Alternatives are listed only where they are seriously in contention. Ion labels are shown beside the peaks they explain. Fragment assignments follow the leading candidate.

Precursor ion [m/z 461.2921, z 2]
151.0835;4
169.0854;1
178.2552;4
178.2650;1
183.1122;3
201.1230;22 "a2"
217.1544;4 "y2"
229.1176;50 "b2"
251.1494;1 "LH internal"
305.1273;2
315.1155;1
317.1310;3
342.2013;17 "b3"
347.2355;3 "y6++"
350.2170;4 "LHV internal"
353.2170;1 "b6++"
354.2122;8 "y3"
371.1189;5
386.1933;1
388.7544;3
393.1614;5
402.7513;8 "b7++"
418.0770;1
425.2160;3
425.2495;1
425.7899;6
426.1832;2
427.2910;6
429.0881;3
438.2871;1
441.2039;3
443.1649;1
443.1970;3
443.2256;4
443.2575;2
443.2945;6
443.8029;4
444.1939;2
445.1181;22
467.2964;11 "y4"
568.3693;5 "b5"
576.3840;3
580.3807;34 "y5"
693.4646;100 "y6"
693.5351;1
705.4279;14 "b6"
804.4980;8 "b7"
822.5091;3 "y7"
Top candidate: VEIILHVV (confident)
Mods: none
Elemental formula: C44H76N10O11
Calculated monoisotopic mass: 920.5695 Da
Precursor error: +0.2 ppm
Explained intensity: 73%
Cleavages seen: 7 of 7
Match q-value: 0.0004
Stretches of unproven order: none

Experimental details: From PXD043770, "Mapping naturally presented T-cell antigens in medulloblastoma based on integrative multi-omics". The sample was obtained from Homo sapiens. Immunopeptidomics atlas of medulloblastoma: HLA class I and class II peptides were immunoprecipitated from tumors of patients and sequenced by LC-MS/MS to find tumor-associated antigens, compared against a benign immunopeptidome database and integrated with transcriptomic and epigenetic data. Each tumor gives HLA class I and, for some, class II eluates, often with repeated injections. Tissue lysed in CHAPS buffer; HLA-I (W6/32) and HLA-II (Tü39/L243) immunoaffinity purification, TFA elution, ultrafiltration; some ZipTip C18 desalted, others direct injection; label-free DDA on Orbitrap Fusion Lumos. Sample details: material: brain tumor tissue; clinical group: medulloblastoma; extract: HLA class I immunoprecipitation (W6/32). There was no protease digestion in this experiment. Setup: Orbitrap Fusion Lumos, CID.